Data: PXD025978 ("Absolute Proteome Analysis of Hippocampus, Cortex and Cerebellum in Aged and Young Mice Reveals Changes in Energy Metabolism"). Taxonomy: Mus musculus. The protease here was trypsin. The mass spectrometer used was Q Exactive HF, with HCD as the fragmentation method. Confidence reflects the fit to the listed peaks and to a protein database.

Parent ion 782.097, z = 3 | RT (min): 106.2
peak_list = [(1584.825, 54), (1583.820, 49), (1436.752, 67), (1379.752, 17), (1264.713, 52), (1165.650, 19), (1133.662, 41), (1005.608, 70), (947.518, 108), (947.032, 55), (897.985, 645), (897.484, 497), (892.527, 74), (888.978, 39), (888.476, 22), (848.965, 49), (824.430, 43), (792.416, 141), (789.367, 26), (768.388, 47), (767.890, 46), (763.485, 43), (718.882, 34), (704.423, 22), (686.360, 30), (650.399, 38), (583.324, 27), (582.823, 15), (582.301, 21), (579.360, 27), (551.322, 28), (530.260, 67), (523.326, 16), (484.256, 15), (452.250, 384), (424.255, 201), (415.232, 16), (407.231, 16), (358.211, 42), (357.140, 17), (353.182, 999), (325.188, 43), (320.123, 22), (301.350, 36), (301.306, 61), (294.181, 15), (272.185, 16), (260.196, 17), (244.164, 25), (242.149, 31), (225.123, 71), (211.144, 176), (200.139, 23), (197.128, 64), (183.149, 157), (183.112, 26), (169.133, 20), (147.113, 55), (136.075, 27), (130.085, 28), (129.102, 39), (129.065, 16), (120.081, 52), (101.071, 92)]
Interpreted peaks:
m/z 147.113: y1
m/z 260.196: y2
m/z 579.360: y4
m/z 650.399: y5
m/z 763.485: y6
m/z 892.527: y7
m/z 1005.608: y8
m/z 1133.662: y9
m/z 1264.713: y10
m/z 1379.752: y11
m/z 1436.752: y12
m/z 718.882: y12^2
m/z 1583.820: y13
m/z 792.416: y13^2
m/z 848.965: y14^2
m/z 897.484: y15^2
m/z 947.032: y16^2
m/z 225.123: b2
m/z 353.182: b3
m/z 452.250: b4
m/z 551.322: b5
m/z 129.102: y1-18
m/z 130.085: y1-17
m/z 888.476: y15-18^2
m/z 888.978: y15-17^2
m/z 197.128: a2
m/z 325.188: a3
m/z 424.255: a4
m/z 523.326: a5
m/z 183.149: internal PL-28
m/z 211.144: internal PL
m/z 242.149: internal LQ
m/z 320.123: internal FGD
m/z 358.211: internal PLF
m/z 415.232: internal PLFG
m/z 530.260: internal PLFGD
m/z 101.071: immonium Q
m/z 120.081: immonium F
m/z 136.075: immonium Y
m/z 897.985: y15^2+i
m/z 1584.825: y13+i
Best candidate: [Gln->pyro-Glu]-QLQVVPLFGDMQIELARYIK
Assignment confidence: 0.99
Mods: cyclisation to pyroglutamate on the N-terminus
Molecular formula: C109H174N26O29S
Calculated mass: 2343.2661 Da
Explained intensity: 87%
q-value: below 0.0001
Stretches of unproven order: Q1-L2, R17-Y18